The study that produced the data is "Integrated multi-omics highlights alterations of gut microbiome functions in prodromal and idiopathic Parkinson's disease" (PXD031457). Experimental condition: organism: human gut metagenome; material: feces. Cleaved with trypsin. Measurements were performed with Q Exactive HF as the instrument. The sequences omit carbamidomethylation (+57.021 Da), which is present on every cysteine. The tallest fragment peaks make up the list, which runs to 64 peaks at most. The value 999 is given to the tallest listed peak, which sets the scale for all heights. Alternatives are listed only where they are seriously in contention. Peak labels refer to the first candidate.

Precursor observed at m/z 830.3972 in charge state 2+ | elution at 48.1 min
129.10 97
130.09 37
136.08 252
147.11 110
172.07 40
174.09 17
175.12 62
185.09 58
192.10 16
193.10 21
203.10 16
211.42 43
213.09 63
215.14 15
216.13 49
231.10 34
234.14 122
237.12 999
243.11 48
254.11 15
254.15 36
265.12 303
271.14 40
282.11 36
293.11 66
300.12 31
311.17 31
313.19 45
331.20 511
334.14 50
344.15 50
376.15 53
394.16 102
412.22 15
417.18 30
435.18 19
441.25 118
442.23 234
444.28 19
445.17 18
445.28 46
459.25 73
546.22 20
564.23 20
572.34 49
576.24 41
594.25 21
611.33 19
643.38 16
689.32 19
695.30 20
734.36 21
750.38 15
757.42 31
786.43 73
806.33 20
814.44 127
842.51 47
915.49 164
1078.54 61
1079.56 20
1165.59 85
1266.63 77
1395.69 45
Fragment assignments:
147.11 → y1
234.14 → y2
331.20 → y3
459.25 → y4
572.34 → y5
643.38 → y6
757.42 → y7
814.44 → y8
915.49 → y9
1078.54 → y10
1165.59 → y11
1266.63 → y12
1395.69 → y13
265.12 → b2
394.16 → b3
129.10 → y1-18
130.09 → y1-17
216.13 → y2-18
313.19 → y3-18
441.25 → y4-18
442.23 → y4-17
689.32 → y13-18^2
376.15 → b3-18
564.23 → b5-18
237.12 → a2
172.07 → internal GN
185.09 → internal PS
203.10 → internal ET-28
213.09 → internal ET-18
231.10 → internal ET
243.11 → internal GNA
293.11 → internal YE
344.15 → internal TGNA
136.08 → imm Y
Call: TYETSYTGNAIQPSK [0.99]
Modified residues: none | Molecular formula: C72H110N18O27 | Theoretical neutral mass: 1658.7788 Da | Error: +0.6 ppm | Share of listed intensity explained: 83% | Observed mass: 1658.780 Da | Residues whose order the peaks leave open: T1-Y2